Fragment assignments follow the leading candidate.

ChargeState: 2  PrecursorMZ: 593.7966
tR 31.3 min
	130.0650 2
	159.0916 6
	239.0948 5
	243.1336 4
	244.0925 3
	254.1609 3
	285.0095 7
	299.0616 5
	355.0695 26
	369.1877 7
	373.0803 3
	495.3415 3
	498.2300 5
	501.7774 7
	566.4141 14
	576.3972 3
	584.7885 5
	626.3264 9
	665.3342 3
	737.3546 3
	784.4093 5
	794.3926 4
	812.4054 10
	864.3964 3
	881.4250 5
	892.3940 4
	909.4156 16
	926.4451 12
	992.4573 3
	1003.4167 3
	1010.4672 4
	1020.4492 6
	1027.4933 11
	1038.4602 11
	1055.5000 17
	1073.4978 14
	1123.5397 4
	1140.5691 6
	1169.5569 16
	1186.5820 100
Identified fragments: 159.09 Imm-W; 243.13 y2-18; 254.16 b2; 369.19 b3; 498.23 b4; 584.79 p-18^2; 626.33 b5; 784.41 a6; 794.39 b6-18; 812.41 b6; 909.42 b7-17; 926.45 b7; 1027.49 a8; 1038.46 b8-17; 1055.50 b8; 1186.58 p
Peptide candidates: {"RPDEKWNEL": "99%"}
Modified residues: none
Molecular formula: C52H79N15O17
Theoretical neutral mass: 1185.5778 Da
Precursor error: +0.7 ppm
Backbone bonds with an ion: 7 of 8
Protein: Polyphosphoinositide phosphatase (FIG4, Q92562)
Residues: 459-467
Measured neutral mass: 1185.579 Da

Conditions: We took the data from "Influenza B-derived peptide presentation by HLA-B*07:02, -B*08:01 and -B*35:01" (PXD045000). Organism(s): Homo sapiens. Recorded for this sample: strain: C1R.B*07:02; material: B-lymphoblastoid cells; genotype: transfected with HLA-B*07:02; treatment: uninfected; extract: HLA class I peptides immunopurified with W6/32 antibody; fraction: pool 6. The analysis was done without digesting the sample with a protease. Analysis was carried out on Q Exactive.